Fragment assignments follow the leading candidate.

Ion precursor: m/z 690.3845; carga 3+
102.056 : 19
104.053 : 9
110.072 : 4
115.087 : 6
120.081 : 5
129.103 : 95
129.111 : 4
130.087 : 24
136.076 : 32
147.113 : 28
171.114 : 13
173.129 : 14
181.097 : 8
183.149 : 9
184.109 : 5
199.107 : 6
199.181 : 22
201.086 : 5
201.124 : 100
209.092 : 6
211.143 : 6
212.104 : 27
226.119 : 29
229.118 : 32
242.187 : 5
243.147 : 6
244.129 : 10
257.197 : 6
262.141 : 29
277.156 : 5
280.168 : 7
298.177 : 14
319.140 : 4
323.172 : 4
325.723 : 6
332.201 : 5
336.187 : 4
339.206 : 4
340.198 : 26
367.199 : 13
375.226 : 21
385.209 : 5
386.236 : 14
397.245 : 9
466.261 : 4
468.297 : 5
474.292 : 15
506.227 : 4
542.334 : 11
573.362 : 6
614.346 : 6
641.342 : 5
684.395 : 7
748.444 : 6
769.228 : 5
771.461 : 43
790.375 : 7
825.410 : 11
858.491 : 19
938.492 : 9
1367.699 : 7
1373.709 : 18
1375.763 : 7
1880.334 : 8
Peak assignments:
147.11 → y1 +K
262.14 → y2 +D
375.23 → y3 +L
474.29 → y4 +V
573.36 → y5 +V
771.46 → y7 +PT
386.24 → y7^2
858.49 → y8 +S
614.35 → y17^3
229.12 → b2 +VE
129.10 → y1-H2O
130.09 → y1-NH3
244.13 → y2-H2O
201.12 → a2
298.18 → a3
171.11 → int. PT-CO
181.10 → int. PT-H2O
183.15 → int. PL-CO
184.11 → int. PN-CO
199.11 → int. PT
211.14 → int. PL
212.10 → int. PN
243.15 → int. NK
257.20 → int. KK
340.20 → int. PNK
385.21 → int. PLSS
397.25 → int. PTVV
468.30 → int. PNKK
102.06 → immonium E
104.05 → immonium M
Sequence: VEPNKKPLSSMSPTVVLDK 99%
Molecular formula: C91H157N23O29S
Calculated mass: 2068.1238 Da
Backbone bonds with an ion: 8 of 18
From protein: Glutathione hydrolase proenzyme (ggt, A0A0B7GPJ9)
Residues: 459-477

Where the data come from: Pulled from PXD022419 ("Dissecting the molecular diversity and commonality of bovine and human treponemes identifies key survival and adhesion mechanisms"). Recorded for this sample: material: cell pellet. Cleaved with trypsin. The mass spectrometer was Q Exactive.